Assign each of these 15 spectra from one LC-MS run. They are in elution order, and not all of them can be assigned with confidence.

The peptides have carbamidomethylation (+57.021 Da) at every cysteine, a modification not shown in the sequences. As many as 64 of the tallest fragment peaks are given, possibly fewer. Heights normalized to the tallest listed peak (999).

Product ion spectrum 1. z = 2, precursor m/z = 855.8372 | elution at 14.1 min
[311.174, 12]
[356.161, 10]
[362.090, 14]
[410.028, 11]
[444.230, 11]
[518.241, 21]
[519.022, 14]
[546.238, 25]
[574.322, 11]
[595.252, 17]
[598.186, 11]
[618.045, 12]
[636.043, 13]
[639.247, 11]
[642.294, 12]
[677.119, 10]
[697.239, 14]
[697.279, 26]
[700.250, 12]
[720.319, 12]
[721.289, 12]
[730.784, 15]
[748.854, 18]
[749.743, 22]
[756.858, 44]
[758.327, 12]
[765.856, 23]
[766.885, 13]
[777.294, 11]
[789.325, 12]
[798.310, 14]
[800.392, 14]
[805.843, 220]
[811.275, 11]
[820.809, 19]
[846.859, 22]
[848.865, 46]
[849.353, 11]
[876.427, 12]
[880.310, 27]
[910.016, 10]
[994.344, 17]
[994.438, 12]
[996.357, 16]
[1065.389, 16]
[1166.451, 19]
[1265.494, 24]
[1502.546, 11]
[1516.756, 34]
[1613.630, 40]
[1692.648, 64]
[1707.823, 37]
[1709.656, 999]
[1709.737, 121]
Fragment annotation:
y7 721.289
y14 1502.546
b6 595.252
Interpretation: AHSSPDLDS[Phospho]GSEEDGK
Confidence in the match: uncertain, 40%
Lower-ranked matches: AHSSPDLDSGS[Phospho]EEDGK (outside chance, 10%); AHSS[Phospho]PDLDSGSEEDGK (outside chance, 5%)

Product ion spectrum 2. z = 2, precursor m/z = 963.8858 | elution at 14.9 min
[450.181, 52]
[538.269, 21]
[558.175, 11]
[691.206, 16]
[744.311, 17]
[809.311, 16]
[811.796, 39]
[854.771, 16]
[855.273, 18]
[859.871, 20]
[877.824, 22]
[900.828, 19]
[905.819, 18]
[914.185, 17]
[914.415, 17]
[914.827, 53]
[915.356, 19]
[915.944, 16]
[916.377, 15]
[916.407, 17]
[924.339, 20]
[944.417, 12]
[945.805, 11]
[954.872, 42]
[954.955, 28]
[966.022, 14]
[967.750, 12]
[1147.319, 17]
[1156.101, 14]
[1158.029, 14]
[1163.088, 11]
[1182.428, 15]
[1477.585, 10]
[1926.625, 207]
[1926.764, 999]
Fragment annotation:
y3 +CDR 450.181
b5 538.269
b12 1477.585
parent-H2O 2+ 954.872
parent 1926.764
Interpretation: IHTGERPY[Phospho]ACPDCDR
Confidence in the match: uncertain, 60%

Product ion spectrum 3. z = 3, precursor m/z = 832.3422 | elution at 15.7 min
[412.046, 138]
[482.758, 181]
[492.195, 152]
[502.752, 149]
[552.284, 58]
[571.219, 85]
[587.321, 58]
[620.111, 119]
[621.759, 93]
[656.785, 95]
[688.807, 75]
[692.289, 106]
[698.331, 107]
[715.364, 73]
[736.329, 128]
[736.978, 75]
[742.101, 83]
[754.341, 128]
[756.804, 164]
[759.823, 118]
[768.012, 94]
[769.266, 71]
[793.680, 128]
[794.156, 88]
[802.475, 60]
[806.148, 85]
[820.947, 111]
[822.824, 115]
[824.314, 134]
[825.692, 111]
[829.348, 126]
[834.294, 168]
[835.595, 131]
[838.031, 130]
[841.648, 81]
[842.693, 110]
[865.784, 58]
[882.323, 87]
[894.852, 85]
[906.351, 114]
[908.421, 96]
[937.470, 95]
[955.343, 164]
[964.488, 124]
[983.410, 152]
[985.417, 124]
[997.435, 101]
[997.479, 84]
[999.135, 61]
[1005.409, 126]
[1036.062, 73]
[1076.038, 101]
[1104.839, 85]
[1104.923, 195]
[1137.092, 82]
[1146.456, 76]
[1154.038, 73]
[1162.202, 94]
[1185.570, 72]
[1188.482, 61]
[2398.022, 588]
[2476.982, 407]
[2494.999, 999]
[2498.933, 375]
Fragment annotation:
y6 715.364
y8 +S[Phospho]T 983.410
y17 2+ 985.417
b13 2+ 692.289
b14 2+ +E 756.804
b17 2+ +S[Phospho]TE 955.343
y6-NH3 698.331
y18-NH3 2+ 1005.409
b16-NH3 2+ 882.323
b17-H3PO4 2+ 906.351
parent 2494.999
Interpretation: S[Phospho]TVTGERQSGDGQES[Phospho]TEPVENK
Confidence in the match: outside chance, 30%
Lower-ranked matches: ST[Phospho]VTGERQSGDGQES[Phospho]TEPVENK (outside chance, 5%); S[Phospho]TVTGERQSGDGQEST[Phospho]EPVENK (outside chance, 5%); STVT[Phospho]GERQSGDGQES[Phospho]TEPVENK (outside chance, 5%)

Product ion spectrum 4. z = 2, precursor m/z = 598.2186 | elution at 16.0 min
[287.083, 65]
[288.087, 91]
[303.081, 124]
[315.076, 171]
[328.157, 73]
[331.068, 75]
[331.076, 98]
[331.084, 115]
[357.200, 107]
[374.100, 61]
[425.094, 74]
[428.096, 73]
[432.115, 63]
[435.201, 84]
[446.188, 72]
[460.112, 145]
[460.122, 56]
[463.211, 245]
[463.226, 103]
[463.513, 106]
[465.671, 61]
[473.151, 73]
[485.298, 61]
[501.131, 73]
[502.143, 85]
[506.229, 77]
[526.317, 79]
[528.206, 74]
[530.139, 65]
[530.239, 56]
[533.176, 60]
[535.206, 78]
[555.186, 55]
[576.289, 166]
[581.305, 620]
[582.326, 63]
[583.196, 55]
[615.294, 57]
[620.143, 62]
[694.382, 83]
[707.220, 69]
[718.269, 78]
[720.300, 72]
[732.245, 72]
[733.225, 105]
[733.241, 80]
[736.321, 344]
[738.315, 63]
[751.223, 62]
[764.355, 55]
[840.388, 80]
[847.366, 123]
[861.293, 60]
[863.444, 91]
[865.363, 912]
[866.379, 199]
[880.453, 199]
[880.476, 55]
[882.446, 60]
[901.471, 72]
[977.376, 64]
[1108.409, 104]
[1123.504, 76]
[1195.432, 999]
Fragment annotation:
y3 +QCR 463.211
y4 +L 576.289
y5 +C 736.321
y6 +E 865.363
y7 +Y[Phospho] 1108.409
b2 +SY[Phospho] 331.068
b3 +E 460.112
b4 +C 620.143
b5 +L 733.225
b6 +Q 861.293
y3-NH3 446.188
y6-H2O 847.366
a3 432.115
parent 1195.432
Interpretation: SY[Phospho]ECLQCR
Confidence in the match: secure, 99%
Elemental formula: C44H71N14O19PS2
Matched intensity: 43%
Bond coverage: 6 of 7
Protein: Zinc finger protein 567 (ZNF567, Q8N184)

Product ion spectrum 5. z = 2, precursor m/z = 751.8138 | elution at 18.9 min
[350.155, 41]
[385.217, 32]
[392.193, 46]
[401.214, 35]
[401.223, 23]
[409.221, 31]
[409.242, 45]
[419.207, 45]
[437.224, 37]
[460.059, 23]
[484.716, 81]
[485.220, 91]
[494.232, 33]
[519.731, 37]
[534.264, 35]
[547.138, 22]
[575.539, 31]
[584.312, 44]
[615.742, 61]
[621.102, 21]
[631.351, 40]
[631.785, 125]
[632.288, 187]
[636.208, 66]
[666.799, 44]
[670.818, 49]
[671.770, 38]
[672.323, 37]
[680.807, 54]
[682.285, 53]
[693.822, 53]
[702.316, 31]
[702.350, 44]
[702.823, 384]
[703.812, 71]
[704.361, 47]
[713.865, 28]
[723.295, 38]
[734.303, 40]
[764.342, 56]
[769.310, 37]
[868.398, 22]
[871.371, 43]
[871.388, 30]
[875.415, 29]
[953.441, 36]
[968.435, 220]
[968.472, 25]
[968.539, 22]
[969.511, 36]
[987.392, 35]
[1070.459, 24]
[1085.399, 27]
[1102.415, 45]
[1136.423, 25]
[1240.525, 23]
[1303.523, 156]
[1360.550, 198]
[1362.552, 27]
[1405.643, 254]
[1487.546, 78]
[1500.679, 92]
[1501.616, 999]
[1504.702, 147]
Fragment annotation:
y3 +PER 401.214
y7 871.371
y8 +P 968.435
y8 2+ 484.716
y11 +PAS[Phospho] 1303.523
y12 +G 1360.550
b10 987.392
b11 +D 1102.415
y12-H3PO4 2+ 631.785
y12-H2O 2+ 671.770
b7-H3PO4 534.264
parent-H3PO4 2+ 702.823
y8 2+ 13C 485.220
y12-H3PO4 2+ 13C 632.288
Interpretation: AAGPAS[Phospho]PPEEDPER
Confidence in the match: probable, 90%
Elemental formula: C59H92N17O27P
Matched intensity: 34%
Bond coverage: 6 of 13
Protein: Zinc finger protein 512B (ZNF512B, Q96KM6)

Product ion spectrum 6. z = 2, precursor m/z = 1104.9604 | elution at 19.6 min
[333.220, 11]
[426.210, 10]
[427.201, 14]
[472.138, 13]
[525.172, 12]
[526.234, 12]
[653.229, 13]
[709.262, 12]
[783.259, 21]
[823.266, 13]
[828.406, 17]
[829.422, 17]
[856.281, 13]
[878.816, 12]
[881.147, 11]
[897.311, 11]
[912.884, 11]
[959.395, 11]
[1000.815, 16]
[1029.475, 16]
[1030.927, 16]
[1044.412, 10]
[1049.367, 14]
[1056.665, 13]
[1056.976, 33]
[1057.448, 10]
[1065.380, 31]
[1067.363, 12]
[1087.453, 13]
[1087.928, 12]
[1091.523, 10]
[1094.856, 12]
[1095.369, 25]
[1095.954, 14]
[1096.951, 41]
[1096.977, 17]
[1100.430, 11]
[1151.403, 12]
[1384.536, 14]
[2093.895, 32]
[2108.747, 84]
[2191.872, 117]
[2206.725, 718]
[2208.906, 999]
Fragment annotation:
y8 828.406
y10 +SN 1029.475
b8-H2O 823.266
b10-NH3 1049.367
parent-H2O 2+ 1095.954
parent 2208.906
Interpretation: QSDGQTGS[Phospho]PQNSNSSFSSSVK
Confidence in the match: uncertain, 45%
Lower-ranked matches: QSDGQT[Phospho]GSPQNSNSSFSSSVK (outside chance, 10%); QS[Phospho]DGQTGSPQNSNSSFSSSVK (outside chance, 5%)

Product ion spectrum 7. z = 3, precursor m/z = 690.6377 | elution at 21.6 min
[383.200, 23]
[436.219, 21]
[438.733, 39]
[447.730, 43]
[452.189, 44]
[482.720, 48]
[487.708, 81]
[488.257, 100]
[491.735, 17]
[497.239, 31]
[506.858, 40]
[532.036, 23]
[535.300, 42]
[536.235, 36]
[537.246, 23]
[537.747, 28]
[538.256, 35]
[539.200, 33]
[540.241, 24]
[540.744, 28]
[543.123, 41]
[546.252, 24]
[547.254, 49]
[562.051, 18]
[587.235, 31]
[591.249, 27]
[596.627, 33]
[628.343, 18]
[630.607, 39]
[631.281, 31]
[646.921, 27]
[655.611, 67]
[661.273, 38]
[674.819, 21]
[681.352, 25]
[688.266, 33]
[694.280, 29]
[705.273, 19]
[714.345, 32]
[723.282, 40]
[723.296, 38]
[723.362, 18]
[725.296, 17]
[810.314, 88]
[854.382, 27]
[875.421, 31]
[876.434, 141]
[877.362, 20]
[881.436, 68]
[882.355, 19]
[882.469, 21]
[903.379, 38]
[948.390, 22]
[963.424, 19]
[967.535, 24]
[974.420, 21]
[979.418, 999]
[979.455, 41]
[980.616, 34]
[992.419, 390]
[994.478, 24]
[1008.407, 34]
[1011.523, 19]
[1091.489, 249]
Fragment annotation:
y8 882.355
y9 +P 979.418
b4 539.200
b6 +PS 723.282
b9 +PTA 992.419
b10 +V 1091.489
b10 2+ 546.252
y5-H2O 591.249
y9-H3PO4 881.436
y18-H2O 2+ 948.390
b6-H2O 705.273
b8-H2O 903.379
b8-H2O 2+ 452.189
b9-H2O 974.420
b9-H3PO4 2+ 447.730
b9-H2O 2+ 487.708
b10-H2O 2+ 537.246
b10-H2O 2+ 13C 537.747
Interpretation: RSS[Phospho]QPSPTAVPASDS[Phospho]PPTK
Confidence in the match: outside chance, 30%
Lower-ranked matches: RS[Phospho]SQPSPTAVPASDS[Phospho]PPTK (outside chance, 30%); RSSQPS[Phospho]PTAVPASDS[Phospho]PPTK (outside chance, 10%)

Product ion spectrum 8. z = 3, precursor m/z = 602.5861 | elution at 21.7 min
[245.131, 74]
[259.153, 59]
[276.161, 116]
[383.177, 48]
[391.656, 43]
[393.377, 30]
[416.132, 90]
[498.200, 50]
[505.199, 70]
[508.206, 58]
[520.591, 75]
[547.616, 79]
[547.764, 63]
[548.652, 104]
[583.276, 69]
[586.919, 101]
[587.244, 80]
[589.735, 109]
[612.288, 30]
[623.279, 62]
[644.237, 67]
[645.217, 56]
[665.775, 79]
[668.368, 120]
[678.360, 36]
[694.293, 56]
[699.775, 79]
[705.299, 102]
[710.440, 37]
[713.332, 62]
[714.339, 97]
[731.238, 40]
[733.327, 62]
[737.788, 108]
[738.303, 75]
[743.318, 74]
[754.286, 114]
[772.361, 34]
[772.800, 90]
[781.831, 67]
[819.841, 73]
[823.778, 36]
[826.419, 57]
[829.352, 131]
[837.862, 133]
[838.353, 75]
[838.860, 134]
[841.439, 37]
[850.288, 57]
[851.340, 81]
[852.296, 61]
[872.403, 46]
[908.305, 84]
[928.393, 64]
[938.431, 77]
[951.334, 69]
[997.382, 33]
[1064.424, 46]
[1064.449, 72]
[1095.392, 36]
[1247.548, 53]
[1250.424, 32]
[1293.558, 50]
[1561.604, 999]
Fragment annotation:
y6 850.288
y7 +T 951.334
y8 +L 1064.424
y10 2+ +HE 665.775
y12 2+ +SG 737.788
y13 +S 1561.604
y14 2+ +I 837.862
b2 +MI 245.131
y5-H2O 731.238
y13-NH3 2+ 772.800
b9-H2O 938.431
Interpretation: MISSGHELTTDY[Phospho]DEK
Confidence in the match: secure, 98%
Elemental formula: C72H113N18O32PS
Matched intensity: 33%
Bond coverage: 7 of 14
Protein: Ubiquitin carboxyl-terminal hydrolase 34 (USP34, Q70CQ2)

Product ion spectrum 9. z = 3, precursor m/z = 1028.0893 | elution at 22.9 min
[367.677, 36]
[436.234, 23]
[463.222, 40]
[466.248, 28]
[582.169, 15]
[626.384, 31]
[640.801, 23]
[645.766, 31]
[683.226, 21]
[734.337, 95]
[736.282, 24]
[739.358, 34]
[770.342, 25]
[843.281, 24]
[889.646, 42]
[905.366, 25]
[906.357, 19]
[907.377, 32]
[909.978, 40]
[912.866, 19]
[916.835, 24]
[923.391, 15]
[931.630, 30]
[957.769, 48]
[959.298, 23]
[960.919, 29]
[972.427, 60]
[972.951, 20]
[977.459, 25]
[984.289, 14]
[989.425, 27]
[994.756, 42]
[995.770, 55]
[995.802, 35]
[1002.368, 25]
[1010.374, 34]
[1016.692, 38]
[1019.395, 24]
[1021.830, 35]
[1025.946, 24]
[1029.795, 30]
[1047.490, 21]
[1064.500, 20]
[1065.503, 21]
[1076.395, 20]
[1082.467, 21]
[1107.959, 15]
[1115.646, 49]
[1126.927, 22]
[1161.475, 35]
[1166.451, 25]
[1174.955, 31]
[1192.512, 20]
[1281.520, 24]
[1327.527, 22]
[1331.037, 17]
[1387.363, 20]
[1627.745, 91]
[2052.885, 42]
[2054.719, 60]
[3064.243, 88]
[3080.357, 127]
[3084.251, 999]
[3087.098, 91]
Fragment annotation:
y5 463.222
y8 +PSS 734.337
y8 2+ 367.677
y11 +GSV 977.459
y12 +S 1064.500
y19 2+ 923.391
b16 2+ 916.835
b22 2+ 1174.955
y12-NH3 1047.490
b22-NH3 2+ 1166.451
y12 13C 1065.503
Interpretation: EDKS[Phospho]PSEESAPTTS[Phospho]PESVSGSVPSSGSSGR
Confidence in the match: outside chance, 25%
Lower-ranked matches: EDKSPSEESAPTTS[Phospho]PES[Phospho]VSGSVPSSGSSGR (outside chance, 5%)

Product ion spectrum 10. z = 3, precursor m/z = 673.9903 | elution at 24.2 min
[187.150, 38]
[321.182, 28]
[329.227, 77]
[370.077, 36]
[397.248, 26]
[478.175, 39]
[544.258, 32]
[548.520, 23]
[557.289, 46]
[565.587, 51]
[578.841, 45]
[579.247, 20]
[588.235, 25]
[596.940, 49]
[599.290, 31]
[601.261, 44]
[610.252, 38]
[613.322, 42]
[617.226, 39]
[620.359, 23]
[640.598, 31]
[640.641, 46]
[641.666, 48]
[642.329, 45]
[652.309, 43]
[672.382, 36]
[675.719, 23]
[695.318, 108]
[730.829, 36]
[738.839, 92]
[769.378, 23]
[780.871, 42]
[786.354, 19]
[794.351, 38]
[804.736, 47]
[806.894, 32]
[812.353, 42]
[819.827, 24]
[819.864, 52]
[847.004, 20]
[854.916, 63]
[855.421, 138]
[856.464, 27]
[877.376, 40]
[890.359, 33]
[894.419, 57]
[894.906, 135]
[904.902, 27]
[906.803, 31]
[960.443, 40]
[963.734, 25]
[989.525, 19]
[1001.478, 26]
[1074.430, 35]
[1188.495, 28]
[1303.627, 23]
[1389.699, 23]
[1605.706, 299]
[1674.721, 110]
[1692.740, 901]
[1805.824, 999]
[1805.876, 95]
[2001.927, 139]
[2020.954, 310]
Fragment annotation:
y3 +SSK 321.182
y5 +S[Phospho]L 601.261
y10 2+ 544.258
y13 2+ +SSQ 695.318
y14 2+ +S 738.839
y15 +E 1605.706
y16 +S 1692.740
y17 +L 1805.824
y10-H3PO4 989.525
y15-H2O 2+ 794.351
y16-H2O 1674.721
y17-NH3 2+ 894.906
b4-H2O 397.248
b6-H2O 613.322
Interpretation: TLLSESSSQSSKSPS[Phospho]LSSK
Confidence in the match: uncertain, 45%
Lower-ranked matches: TLLSESSSQSSKS[Phospho]PSLSSK (outside chance, 20%); TLLSESSSQSSKSPSLS[Phospho]SK (outside chance, 10%); TLLSESSSQSSKSPSLSS[Phospho]K (outside chance, 10%)
Protein: Ubiquitin carboxyl-terminal hydrolase 24 (USP24, Q9UPU5)

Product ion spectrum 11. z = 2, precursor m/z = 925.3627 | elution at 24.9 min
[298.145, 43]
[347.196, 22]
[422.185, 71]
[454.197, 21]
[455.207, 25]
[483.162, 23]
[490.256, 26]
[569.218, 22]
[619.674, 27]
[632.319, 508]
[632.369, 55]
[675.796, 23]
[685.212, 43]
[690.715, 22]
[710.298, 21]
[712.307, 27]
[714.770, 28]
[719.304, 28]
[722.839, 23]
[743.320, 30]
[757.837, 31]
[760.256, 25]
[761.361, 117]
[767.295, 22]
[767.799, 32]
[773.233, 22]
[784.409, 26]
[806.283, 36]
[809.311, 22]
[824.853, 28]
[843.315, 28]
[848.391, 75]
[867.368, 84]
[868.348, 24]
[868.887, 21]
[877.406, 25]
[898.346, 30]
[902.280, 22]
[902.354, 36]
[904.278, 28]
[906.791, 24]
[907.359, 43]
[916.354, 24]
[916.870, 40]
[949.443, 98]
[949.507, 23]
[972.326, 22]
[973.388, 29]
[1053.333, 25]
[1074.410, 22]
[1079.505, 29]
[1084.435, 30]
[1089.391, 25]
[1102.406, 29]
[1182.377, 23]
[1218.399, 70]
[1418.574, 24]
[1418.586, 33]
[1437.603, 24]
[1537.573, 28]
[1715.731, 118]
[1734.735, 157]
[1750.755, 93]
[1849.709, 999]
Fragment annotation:
y3 +SCR 422.185
y5 +PL 632.319
y6 +E 761.361
y7 +S 848.391
y8 +T 949.443
y13 2+ 767.799
b6 685.212
b11 1218.399
b3-H2O 298.145
parent-H2O 2+ 916.354
parent 1849.709
Interpretation: DSISS[Phospho]DSETSEPLSCR
Confidence in the match: uncertain, 45%
Lower-ranked matches: DSIS[Phospho]SDSETSEPLSCR (outside chance, 25%); DSISSDS[Phospho]ETSEPLSCR (outside chance, 15%)
Protein: Lysine-specific demethylase 4A (KDM4A, O75164)

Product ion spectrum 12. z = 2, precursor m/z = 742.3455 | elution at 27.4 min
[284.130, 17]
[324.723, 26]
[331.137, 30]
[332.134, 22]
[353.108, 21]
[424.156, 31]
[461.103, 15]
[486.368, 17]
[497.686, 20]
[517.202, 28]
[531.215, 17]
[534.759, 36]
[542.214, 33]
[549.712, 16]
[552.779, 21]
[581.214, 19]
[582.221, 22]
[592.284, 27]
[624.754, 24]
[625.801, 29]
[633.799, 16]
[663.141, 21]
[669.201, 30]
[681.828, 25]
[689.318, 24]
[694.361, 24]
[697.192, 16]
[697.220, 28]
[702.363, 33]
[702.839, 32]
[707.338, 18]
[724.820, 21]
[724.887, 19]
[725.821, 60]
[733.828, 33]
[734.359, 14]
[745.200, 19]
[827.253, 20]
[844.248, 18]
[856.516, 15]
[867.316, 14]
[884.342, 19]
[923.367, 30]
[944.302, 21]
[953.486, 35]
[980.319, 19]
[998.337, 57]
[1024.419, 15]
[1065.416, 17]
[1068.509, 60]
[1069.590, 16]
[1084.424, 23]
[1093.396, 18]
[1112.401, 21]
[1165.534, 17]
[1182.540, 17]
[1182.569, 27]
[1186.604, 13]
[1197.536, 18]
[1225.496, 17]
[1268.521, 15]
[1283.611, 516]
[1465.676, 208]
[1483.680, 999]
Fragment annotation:
y4 486.368
y7 +SY[Phospho]H 953.486
y8 +D 1068.509
y8 2+ 534.759
y9 +N 1182.569
y10 +T 1283.611
b5 531.215
b8 +SY[Phospho]H 998.337
y9-NH3 1165.534
y10-NH3 2+ 633.799
b3-H2O 284.130
b7-NH3 844.248
b8-H2O 980.319
b9-H2O 1093.396
parent-NH3 2+ 733.828
SY[Phospho]HI internal 581.214
Interpretation: AETNDSY[Phospho]HIILK
Confidence in the match: probable, 90%
Elemental formula: C62H99N16O24P
Matched intensity: 29%
Bond coverage: 5 of 11
Protein: Alpha-globin transcription factor CP2 (TFCP2, Q12800)

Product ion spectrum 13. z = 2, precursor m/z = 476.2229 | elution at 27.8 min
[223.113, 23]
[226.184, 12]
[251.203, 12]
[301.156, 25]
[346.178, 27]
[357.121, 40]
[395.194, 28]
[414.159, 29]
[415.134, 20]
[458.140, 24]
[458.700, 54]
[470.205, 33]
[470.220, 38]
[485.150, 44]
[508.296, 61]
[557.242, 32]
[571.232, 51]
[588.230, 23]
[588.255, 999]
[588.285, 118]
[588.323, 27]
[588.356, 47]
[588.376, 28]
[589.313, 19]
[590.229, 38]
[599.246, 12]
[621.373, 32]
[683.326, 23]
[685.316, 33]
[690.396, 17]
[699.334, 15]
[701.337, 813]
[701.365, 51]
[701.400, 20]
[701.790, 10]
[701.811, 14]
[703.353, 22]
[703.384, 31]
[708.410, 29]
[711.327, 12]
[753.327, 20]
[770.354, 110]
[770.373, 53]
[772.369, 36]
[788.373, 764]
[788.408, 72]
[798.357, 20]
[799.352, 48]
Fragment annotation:
y4 588.255
y5 +I 701.337
y6 +S 788.373
y3-NH3 458.140
y4-NH3 571.232
y6-H2O 770.354
b3-H2O 346.178
IY[Phospho] internal 357.121
IIY[Phospho] internal 470.205
Interpretation: YSIIY[Phospho]GR
Confidence in the match: probable, 95%
Elemental formula: C41H63N10O14P
Matched intensity: 70%
Bond coverage: 3 of 6
Protein: NGFI-A-binding protein 2 (NAB2, Q15742)

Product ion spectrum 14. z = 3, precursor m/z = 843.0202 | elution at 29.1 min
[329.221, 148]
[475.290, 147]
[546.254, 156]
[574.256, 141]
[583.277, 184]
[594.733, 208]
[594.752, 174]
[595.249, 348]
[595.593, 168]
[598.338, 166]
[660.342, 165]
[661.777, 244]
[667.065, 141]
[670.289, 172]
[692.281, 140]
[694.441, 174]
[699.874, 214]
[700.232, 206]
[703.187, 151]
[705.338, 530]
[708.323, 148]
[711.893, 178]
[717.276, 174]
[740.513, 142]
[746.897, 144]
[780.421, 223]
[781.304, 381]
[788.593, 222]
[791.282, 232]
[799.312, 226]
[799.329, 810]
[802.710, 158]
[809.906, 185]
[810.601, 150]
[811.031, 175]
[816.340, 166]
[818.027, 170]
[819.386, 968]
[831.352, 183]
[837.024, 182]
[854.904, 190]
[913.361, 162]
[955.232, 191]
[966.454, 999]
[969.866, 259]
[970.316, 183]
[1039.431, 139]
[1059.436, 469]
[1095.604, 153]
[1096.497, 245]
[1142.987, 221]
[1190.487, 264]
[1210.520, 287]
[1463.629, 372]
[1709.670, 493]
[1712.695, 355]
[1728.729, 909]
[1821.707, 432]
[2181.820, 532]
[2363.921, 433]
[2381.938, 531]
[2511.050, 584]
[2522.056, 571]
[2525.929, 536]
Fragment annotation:
y4 475.290
y6 +DD 705.338
y7 +N 819.386
y8 +F 966.454
y10 +DE 1210.520
y13 2+ +YEE 816.340
y14 +P 1728.729
b3 +KLS 329.221
b6 +S[Phospho]SS 670.289
b7 +E 799.329
b9 +PY 1059.436
b10 2+ +E 594.752
b13 2+ +EDE 781.304
y11-NH3 2+ 661.777
y18-NH3 2181.820
y20-NH3 2381.938
b13-H3PO4 1463.629
b20-NH3 2363.921
parent-H2O 3+ 837.024
Interpretation: KLSS[Phospho]SSEPYEEDEFNDDQSIK
Confidence in the match: uncertain, 45%
Lower-ranked matches: KLSSS[Phospho]SEPYEEDEFNDDQSIK (outside chance, 25%); KLSSSS[Phospho]EPYEEDEFNDDQSIK (outside chance, 15%); KLS[Phospho]SSSEPYEEDEFNDDQSIK (outside chance, 10%)
Protein: SWI/SNF-related matrix-associated actin-dependent regulator of chromatin subfamily A containing DEAD/H box 1 (SMARCAD1, Q9H4L7)

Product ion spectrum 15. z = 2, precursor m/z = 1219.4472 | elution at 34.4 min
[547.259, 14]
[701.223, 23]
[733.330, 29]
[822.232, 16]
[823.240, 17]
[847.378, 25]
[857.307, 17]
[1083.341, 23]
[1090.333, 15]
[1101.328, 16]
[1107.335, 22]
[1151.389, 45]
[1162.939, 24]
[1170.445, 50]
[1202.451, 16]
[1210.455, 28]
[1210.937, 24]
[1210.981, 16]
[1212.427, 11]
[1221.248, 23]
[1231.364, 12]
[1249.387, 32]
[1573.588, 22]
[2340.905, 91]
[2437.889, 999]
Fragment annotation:
y6 547.259
y7 +W 733.330
y8 +N 847.378
b11 1249.387
b8-H2O 822.232
b9-H3PO4 857.307
b11-H3PO4 1151.389
b11-H2O 1231.364
parent-H3PO4 2+ 1170.445
parent-H2O 2+ 1210.455
parent-NH3 2+ 1210.937
parent 2437.889
Interpretation: EDQEGS[Phospho]GGDYMPMNNWGSGNGR
Confidence in the match: uncertain, 50%
Lower-ranked matches: EDQEGSGGDY[Phospho]MPMNNWGSGNGR (outside chance, 10%)

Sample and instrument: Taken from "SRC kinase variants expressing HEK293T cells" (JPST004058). Sample species: Homo sapiens. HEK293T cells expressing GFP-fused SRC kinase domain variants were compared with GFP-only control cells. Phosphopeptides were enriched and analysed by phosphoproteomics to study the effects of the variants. Conditions of this sample: strain: HEK293T; material: cell lysate; extract: TiO2 phosphopeptide enrichment. Cleaved with trypsin.